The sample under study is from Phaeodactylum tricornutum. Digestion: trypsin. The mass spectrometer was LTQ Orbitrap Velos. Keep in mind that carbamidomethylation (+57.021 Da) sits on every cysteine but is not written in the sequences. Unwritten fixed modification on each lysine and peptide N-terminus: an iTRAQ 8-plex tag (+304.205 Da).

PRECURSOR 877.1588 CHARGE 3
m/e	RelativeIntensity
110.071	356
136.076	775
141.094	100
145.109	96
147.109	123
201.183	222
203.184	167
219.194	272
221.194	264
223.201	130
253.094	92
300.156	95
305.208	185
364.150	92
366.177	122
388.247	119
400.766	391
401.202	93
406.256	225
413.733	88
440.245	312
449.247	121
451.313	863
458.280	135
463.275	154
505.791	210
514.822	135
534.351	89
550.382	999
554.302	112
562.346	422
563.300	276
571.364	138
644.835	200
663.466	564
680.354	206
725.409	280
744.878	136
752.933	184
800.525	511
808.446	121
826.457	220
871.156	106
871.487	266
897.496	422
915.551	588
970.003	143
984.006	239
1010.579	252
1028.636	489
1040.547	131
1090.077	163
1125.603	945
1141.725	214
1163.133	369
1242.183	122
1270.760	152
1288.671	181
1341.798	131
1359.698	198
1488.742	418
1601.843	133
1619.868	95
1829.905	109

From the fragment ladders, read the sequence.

A precursor at m/z 877.1588 with charge 3+ means a neutral mass of 2628.455 Da.

y ladder from the C-terminus, baseline water + proton = 19.018:
y1 451.313: +432.295 = K(+304.21)
y2 550.382: +99.069 = V
y3 663.466: +113.084 = L/I
y4 800.525: +137.059 = H
y5 915.551: +115.026 = D
y6 1028.636: +113.085 = L/I
y7 1141.725: +113.089 = L/I
y8 1270.760: +129.035 = E
y9 1341.798: +71.038 = A
MH+ - last y ion: 1287.66 = a stretch of undetermined residues

b ladder, read from the N-terminal end, beginning with a proton (1.007):
b1 406.256: +405.249 = T with the terminal +304.21
b2 463.275: +57.019 = G
b3 562.346: +99.071 = V
b4 725.409: +163.063 = Y
b5 826.457: +101.048 = T
b6 897.496: +71.039 = A
b7 1010.579: +113.083 = L/I
b8 1125.603: +115.024 = D
b9 1288.671: +163.068 = Y
b10 1359.698: +71.027 = A
b11 1488.742: +129.044 = E
b12 1601.843: +113.101 = L/I

Peptide: TGVYTALDYAEIIDHLVK | calculated mass: 2628.462 Da. Caveat: nothing in these steps tells L from I.

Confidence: confident
Interpreted peaks: {"550.382": "y2", "1125.603": "b8", "451.313": "y1", "136.076": "immonium Y", "915.551": "y5", "663.466": "y3", "800.525": "y4", "1028.636": "y6", "897.496": "b6", "562.346": "b3", "1488.742": "b11", "400.766": "y4^2+", "110.071": "immonium H", "725.409": "b4", "871.487": "p-NH3^3+", "1010.579": "b7", "984.006": "b15^2+", "406.256": "b1", "826.457": "b5", "1141.725": "y7", "1359.698": "b10", "752.933": "y10^2+", "1288.671": "b9", "1090.077": "b17^2+", "463.275": "b2", "1270.760": "y8", "571.364": "y7^2+", "514.822": "y6^2+", "458.280": "y5^2+", "1601.843": "b12", "1341.798": "y9", "1040.547": "b16^2+", "366.177": "internal IDH", "808.446": "b5-H2O", "871.156": "p-H2O^3+", "300.156": "internal ALD", "1619.868": "y11", "401.202": "internal TALD", "364.150": "internal YAE", "253.094": "internal DH", "534.351": "a3"}